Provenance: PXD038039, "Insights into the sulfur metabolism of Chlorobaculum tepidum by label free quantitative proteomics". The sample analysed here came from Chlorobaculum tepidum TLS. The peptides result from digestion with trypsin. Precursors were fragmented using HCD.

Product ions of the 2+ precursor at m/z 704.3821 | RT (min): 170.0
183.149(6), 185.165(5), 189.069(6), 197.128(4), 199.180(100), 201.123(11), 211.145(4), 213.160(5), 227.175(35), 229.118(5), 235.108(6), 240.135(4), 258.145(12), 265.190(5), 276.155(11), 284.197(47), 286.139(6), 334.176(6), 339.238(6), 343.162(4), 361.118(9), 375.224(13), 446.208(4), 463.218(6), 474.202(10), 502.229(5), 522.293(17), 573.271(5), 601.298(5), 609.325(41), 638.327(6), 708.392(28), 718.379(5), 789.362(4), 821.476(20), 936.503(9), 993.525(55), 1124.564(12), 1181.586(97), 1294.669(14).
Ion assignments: 276.155 y2; 375.224 y3; 522.293 y4; 609.325 y5; 708.392 y6; 821.476 y7; 936.503 y8; 993.525 y9; 1124.564 y10; 1181.586 y11; 1294.669 y12; 227.175 b2; 284.197 b3; 258.145 y2-H2O; 199.180 a2; 185.165 internal-IV-CO; 189.069 internal-GM; 201.123 internal-DI-CO; 213.160 internal-IV; 229.118 internal-DI; 235.108 internal-SF; 286.139 internal-GDI; 334.176 internal-VSF; 361.118 internal-GMGD; 463.218 internal-SFVE
Putative peptide: ILGMGDIVSFVEK, 0.99
Modifications: none; Share of listed intensity explained: 88%; Source protein: Signal recognition particle protein (ffh, Q8KD87); Residues: 293-305; Stretches of unproven order: E12-K13